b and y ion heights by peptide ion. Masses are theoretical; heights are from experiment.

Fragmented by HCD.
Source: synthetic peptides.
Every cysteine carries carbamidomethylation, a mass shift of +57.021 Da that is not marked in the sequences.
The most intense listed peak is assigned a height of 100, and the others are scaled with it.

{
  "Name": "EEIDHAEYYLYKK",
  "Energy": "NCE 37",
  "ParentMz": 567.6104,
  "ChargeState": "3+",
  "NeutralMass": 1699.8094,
  "peaks": [[147.113,46,"y1"],[219.639,3,"y3++"],[259.092,15,"b2"],[275.208,95,"y2"],[276.181,7,"y4++"],[357.713,8,"y5++"],[438.271,100,"y3"],[539.284,3,"y8++"],[551.355,91,"y4"],[607.814,26,"y9++"],[624.262,5,"b5"],[632.280,1,"b10++"],[665.327,19,"y10++"],[695.299,11,"b6"],[714.419,44,"y5"],[721.869,7,"y11++"],[777.859,2,"b12++"],[786.391,1,"y12++"],[824.342,10,"b7"],[877.482,19,"y6"],[987.405,6,"b8"],[1006.524,14,"y7"],[1077.562,21,"y8"],[1150.469,3,"b9"],[1329.647,1,"y10"]]
}

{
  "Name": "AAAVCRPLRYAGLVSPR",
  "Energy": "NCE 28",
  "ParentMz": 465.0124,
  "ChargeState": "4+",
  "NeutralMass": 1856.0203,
  "peaks": [[143.081,6,"b2"],[175.119,1,"y1"],[214.119,1,"b3"],[272.172,1,"y2"],[359.204,3,"y3"],[458.272,2,"y4"],[462.277,1,"y12+++"],[515.621,6,"y13+++"],[529.293,1,"b15+++"],[548.644,14,"y14+++"],[572.323,100,"y15+++"],[596.002,41,"y16+++"],[614.862,2,"y11++"],[628.378,1,"y6"],[643.843,2,"b12++"],[700.385,2,"b13++"]]
}

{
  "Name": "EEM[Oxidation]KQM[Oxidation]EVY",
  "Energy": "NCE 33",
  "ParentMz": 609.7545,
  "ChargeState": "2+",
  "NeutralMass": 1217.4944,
  "peaks": [[182.081,100,"y1"],[259.092,15,"b2"],[281.150,37,"y2"],[469.683,13,"b7++"],[662.281,11,"b5"],[809.317,11,"b6"],[813.381,8,"y6"],[938.359,27,"b7"],[960.417,15,"y7"]]
}

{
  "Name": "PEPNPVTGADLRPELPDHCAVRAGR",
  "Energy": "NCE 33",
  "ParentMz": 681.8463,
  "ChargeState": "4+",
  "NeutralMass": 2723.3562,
  "peaks": [[175.119,11,"y1"],[227.103,30,"b2"],[324.155,3,"b3"],[380.189,6,"y10+++"],[438.198,2,"b4"],[463.741,64,"y8++"],[569.780,2,"y10++"],[582.978,38,"y15+++"],[621.320,2,"y16+++"],[626.322,5,"y11++"],[634.320,2,"b6"],[644.999,2,"y17+++"],[664.006,12,"y18+++"],[672.849,7,"b13++"],[697.689,39,"y19+++"],[730.711,13,"y20+++"],[739.370,11,"y13++"],[763.062,100,"y21+++"],[801.077,14,"y22+++"],[833.428,44,"y23+++"],[873.963,6,"y15++"],[876.442,3,"y24+++"],[926.474,3,"y8"],[1046.029,5,"y19++"],[1144.090,6,"y21++"]]
}

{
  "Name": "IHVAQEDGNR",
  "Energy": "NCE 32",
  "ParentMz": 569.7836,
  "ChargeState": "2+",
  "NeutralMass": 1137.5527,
  "peaks": [[175.119,4,"y1"],[251.150,80,"b2"],[346.183,21,"y3"],[350.219,32,"b3"],[421.256,4,"b4"],[444.712,1,"y8++"],[461.210,5,"y4"],[513.242,57,"y9++"],[549.314,1,"b5"],[590.253,7,"y5"],[678.357,1,"b6"],[718.311,12,"y6"],[789.349,74,"y7"],[793.384,2,"b7"],[850.405,1,"b8"],[888.417,100,"y8"],[1025.476,3,"y9"]]
}

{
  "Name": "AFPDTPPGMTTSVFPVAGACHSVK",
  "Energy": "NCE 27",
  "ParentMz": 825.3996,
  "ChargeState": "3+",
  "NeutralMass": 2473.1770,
  "peaks": [[147.113,5,"y1"],[219.113,11,"b2"],[333.213,3,"y3"],[415.203,5,"y8++"],[470.272,4,"y4"],[513.263,46,"y10++"],[532.240,7,"b5"],[586.798,19,"y11++"],[630.303,2,"y5"],[701.340,4,"y6"],[726.346,1,"b7"],[758.361,19,"y7"],[780.896,3,"y15++"],[829.398,21,"y8"],[846.416,2,"y16++"],[923.453,17,"y18++"],[928.467,10,"y9"],[971.979,100,"y19++"],[1022.503,12,"y20++"],[1025.520,56,"y10"],[1071.493,2,"b21++"],[1080.017,4,"y21++"],[1128.543,22,"y22++"],[1172.588,15,"y11"],[1271.656,3,"y12"]]
}

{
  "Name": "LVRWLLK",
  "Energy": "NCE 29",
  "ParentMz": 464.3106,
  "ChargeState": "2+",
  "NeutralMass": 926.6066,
  "peaks": [[147.113,71,"y1"],[213.160,4,"b2"],[260.197,27,"y2"],[278.174,1,"b4++"],[334.716,6,"b5++"],[358.234,1,"y5++"],[369.261,12,"b3"],[373.281,2,"y3"],[407.769,5,"y6++"],[555.340,16,"b4"],[559.360,3,"y4"],[668.424,98,"b5"],[715.461,17,"y5"],[781.508,100,"b6"],[814.530,10,"y6"]]
}

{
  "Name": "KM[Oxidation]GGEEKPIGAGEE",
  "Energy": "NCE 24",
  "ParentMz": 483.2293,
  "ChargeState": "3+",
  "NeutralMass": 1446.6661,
  "peaks": [[148.060,100,"y1"],[276.138,2,"b2"],[277.103,3,"y2"],[334.124,3,"y3"],[388.684,2,"b7++"],[465.232,5,"y9++"],[493.752,11,"b9++"],[519.223,2,"b5"],[522.263,6,"b10++"],[557.782,30,"b11++"],[586.292,37,"b12++"],[648.266,6,"b6"],[650.814,86,"b13++"],[672.320,3,"y7"],[776.361,5,"b7"]]
}

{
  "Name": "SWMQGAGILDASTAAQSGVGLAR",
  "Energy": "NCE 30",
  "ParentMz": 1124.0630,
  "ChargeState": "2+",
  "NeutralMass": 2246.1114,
  "peaks": [[175.119,14,"y1"],[246.156,12,"y2"],[274.119,71,"b2"],[405.159,7,"b3"],[416.262,30,"y4"],[533.218,6,"b4"],[572.352,14,"y6"],[590.239,5,"b5"],[659.383,33,"y7"],[661.276,5,"b6"],[718.298,7,"b7"],[787.442,18,"y8"],[831.382,14,"b8"],[858.479,36,"y9"],[929.516,25,"y10"],[1030.564,32,"y11"],[1117.596,60,"y12"],[1188.633,58,"y13"],[1303.660,84,"y14"],[1416.744,100,"y15"],[1529.828,5,"y16"],[1586.850,47,"y17"],[1657.887,7,"y18"],[1714.908,20,"y19"]]
}

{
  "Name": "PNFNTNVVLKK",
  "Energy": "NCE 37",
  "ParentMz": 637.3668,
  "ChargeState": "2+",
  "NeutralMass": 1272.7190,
  "peaks": [[147.113,24,"y1"],[212.103,100,"b2"],[275.208,36,"y2"],[359.171,17,"b3"],[388.292,28,"y3"],[473.214,10,"b4"],[487.360,25,"y4"],[531.819,2,"y9++"],[586.429,7,"y5"],[588.840,2,"y10++"],[688.305,12,"b6"],[700.472,10,"y6"],[787.373,16,"b7"],[801.519,17,"y7"],[886.442,5,"b8"],[915.562,24,"y8"],[999.526,2,"b9"],[1062.631,24,"y9"],[1176.674,22,"y10"]]
}